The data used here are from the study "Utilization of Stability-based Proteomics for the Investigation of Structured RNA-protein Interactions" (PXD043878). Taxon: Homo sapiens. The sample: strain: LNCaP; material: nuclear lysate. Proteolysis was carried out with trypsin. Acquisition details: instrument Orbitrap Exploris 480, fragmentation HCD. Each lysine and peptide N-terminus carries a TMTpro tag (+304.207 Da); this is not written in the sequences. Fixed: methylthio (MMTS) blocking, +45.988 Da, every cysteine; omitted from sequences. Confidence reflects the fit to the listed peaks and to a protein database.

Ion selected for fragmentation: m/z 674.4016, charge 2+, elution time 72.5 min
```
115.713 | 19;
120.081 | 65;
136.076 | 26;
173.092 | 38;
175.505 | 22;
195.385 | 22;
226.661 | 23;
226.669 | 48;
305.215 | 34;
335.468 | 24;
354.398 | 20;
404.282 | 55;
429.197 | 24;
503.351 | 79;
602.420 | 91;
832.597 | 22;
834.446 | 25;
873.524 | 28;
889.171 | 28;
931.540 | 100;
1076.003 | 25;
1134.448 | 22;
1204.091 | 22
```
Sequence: VVVVDDLLAT - 0.60
Fragment matches:
ion	m/z
b1	404.282
b2	503.351
b3	602.420
b6	931.540
y2-H2O	173.092
VVDD internal	429.197
whole tag	305.215